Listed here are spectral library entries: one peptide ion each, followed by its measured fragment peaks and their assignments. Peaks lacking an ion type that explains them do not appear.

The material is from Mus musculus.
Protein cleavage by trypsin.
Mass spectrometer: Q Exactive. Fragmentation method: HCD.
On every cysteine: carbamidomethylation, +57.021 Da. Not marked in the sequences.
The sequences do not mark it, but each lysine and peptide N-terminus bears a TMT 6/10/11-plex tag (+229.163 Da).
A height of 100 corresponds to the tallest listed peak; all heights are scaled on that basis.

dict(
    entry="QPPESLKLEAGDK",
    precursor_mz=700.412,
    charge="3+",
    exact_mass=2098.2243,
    ions=[(230.170,100,"tag ion"),(324.156,2,"int PPE"),(330.234,27,"a1"),(358.229,43,"b1"),(376.276,63,"y1"),(411.189,2,"int PPES"),(491.302,6,"y2"),(548.325,5,"y3"),(581.343,4,"y12+++"),(609.878,3,"y7++"),(619.362,10,"y4"),(676.421,2,"b8++"),(709.935,5,"y9++"),(740.941,2,"b9++"),(748.403,3,"y5"),(822.983,6,"y11++"),(861.489,3,"y6"),(862.493,6,"b12++"),(871.509,27,"y12++"),(881.527,3,"int PPESLK")]
)
Confidence: good

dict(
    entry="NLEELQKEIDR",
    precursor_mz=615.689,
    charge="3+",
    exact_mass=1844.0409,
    ions=[(101.071,2,"Q immonium"),(102.055,6,"E immonium"),(112.087,8,"R-NH3 immonium"),(157.108,4,"y1-H2O"),(158.092,12,"y1-NH3"),(175.119,100,"y1"),(215.139,3,"int LE-CO"),(225.123,2,"int LE-H2O"),(230.170,66,"tag ion"),(243.134,3,"int LE"),(273.120,6,"y2-NH3"),(290.146,3,"y2"),(316.218,6,"a1"),(344.213,26,"b1"),(403.230,12,"y3"),(429.302,8,"a2"),(445.269,3,"y5++"),(457.297,16,"b2"),(469.297,2,"int KE-H2O"),(486.325,2,"int QK"),(487.307,6,"int KE"),(532.273,3,"y4"),(558.346,4,"a3"),(565.840,11,"y7++"),(586.340,20,"b3"),(610.014,5,"precursor-NH3+++"),(630.361,5,"y8++"),(657.395,8,"b7++"),(687.389,4,"a4"),(694.883,2,"y9++"),(715.380,24,"b4"),(721.917,10,"b8++"),(728.451,2,"int ELQK"),(751.425,3,"y10++"),(751.926,3,"y10++ M+1"),(778.457,2,"b9++"),(827.457,2,"b10-NH3++"),(828.465,7,"b5"),(835.969,15,"b10++"),(889.533,2,"y5"),(956.524,6,"b6"),(1259.716,2,"y8")]
)
Confidence: firm